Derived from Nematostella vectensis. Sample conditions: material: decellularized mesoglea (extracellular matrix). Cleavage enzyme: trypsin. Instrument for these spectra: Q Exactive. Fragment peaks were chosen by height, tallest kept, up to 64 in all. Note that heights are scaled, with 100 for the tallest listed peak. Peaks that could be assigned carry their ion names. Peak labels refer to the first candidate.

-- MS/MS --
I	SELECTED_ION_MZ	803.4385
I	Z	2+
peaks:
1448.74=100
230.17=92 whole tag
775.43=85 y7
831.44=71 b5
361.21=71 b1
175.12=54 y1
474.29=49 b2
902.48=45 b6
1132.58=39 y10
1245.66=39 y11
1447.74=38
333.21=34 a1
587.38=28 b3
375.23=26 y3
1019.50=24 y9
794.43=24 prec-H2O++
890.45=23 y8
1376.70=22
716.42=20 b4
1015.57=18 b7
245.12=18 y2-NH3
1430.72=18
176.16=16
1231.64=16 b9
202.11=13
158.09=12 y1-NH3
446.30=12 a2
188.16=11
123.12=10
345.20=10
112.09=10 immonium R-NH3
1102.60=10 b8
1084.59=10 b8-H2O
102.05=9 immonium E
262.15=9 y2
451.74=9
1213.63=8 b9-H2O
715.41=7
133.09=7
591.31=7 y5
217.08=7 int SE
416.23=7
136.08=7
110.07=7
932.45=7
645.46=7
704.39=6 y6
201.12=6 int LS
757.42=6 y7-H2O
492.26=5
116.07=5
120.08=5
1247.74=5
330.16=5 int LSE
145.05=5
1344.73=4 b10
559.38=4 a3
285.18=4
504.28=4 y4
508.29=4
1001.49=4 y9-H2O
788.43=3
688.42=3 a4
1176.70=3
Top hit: (+229.16)-MLLEDALSELSR
Reliability: near certain
Precursor error: -1.4 ppm
Cleavages seen: 11 of 11
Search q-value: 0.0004
Species: Nematostella vectensis
Precursor neutral mass: 1604.862 Da
Order taken from the database: none